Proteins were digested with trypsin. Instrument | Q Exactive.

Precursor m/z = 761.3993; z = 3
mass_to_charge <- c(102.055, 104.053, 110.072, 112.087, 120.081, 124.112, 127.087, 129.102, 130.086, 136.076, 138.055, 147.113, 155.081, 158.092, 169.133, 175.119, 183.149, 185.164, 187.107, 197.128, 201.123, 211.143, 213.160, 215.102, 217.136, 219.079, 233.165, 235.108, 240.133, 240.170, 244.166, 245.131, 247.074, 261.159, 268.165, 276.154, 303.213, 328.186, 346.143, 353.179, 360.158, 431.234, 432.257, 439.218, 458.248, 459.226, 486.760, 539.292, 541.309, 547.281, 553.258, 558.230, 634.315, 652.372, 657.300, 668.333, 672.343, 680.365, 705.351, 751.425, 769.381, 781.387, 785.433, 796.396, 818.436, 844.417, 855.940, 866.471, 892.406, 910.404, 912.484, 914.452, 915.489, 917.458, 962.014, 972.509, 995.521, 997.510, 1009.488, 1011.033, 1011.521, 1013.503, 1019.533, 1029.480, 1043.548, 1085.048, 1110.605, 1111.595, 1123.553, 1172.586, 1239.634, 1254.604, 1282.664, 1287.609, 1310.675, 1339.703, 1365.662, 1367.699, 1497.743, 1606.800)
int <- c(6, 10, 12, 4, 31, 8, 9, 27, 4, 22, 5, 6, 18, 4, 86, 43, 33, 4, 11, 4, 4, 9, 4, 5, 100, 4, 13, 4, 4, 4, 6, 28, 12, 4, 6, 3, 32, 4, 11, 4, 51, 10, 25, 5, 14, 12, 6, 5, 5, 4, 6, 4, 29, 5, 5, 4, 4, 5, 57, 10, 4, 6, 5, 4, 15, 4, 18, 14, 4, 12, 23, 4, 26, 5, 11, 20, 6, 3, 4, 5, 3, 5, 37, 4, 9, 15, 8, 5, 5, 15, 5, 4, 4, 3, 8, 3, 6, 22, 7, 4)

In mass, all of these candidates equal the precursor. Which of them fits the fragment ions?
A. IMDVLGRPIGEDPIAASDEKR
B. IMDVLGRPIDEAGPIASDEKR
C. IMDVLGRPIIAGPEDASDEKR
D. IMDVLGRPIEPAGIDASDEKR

(B)

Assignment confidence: 0.99
Peak labels: {"y1+": 175.119, "y2+": 303.213, "y3+": 432.257, "y4+": 547.281, "y5+": 634.315, "y6+": 705.351, "y6++": 353.179, "y7+": 818.436, "y8+": 915.489, "y8++": 458.248, "y9+": 972.509, "y9++": 486.760, "y10+": 1043.548, "y11+": 1172.586, "y12+": 1287.609, "y14+": 1497.743, "y16++": 855.940, "y17++": 912.484, "y18++": 962.014, "y19++": 1019.533, "y20++": 1085.048, "b2+": 245.131, "b3+": 360.158, "b4+": 459.226, "b7+": 785.433, "b10+": 1110.605, "b11+": 1239.634, "b12+": 1310.675, "b13+": 1367.699, "y1-NH3+": 158.092, "b18-NH3++": 917.458, "a2+": 217.136, "a4+": 431.234, "a13+": 1339.703, "internal-GP-CO": 127.087, "internal-GP": 155.081, "internal-PI-CO": 183.149, "internal-VL-CO": 185.164, "internal-DV-CO": 187.107, "internal-PI": 211.143, "internal-VL": 213.160, "internal-DV": 215.102, "internal-MD-CO": 219.079, "internal-MD": 247.074, "internal-GPI": 268.165, "internal-DVL": 328.186, "internal-MDV": 346.143, "E immonium": 102.055, "M immonium": 104.053, "R-NH3 immonium": 112.087}
Likely co-fragmented peptide: VKEGPFADFNGNVEEVNYEK (3+, m/z 762.36): y1+ 147.113, y2+ 276.154, y3+ 439.218, y4+ 553.258, b8+ 844.417, y8+ 1009.488